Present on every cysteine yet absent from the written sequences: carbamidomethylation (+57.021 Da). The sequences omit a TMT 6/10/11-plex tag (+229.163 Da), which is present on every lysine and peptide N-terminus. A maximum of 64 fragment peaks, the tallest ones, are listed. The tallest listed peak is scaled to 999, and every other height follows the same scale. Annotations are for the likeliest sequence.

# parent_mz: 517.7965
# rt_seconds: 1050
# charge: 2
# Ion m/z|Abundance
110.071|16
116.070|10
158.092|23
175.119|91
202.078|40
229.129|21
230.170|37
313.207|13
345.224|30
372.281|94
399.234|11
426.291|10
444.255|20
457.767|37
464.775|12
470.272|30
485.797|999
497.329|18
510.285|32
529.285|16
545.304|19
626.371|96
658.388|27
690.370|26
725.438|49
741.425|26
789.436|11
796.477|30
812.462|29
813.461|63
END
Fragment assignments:
158.092: y1-NH3
175.119: y1
229.129: y2-NH3
230.170: intact tag
345.224: y3
426.291: b2-CH4SO
485.797: precursor-CH4SO²⁺
497.329: b3-CH4SO
545.304: y5
626.371: b4-CH4SO
658.388: y6
690.370: b4
725.438: b5-CH4SO
789.436: b5
796.477: b6-CH4SO
Leading candidate: M[+15.9949]IAEVAR [good, 90%]
Chemical formula: C41[13C]4H80N11[15N]O13S
Theoretical neutral mass: 1033.5793 Da
Mass error: -0.8 ppm
Explained intensity: 77%
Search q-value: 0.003
Neutral mass: 1033.578 Da
Specificity: one end was not made by the enzyme

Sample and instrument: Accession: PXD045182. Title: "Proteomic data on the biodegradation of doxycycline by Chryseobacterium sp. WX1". Derived from Chryseobacterium sp. P567. Experimental condition: strain: WX1; material: cells; time: 24 h; medium: doxycycline degradation medium. Digest: trypsin. Instrument used: Orbitrap Exploris 480. Fragmentation used: HCD.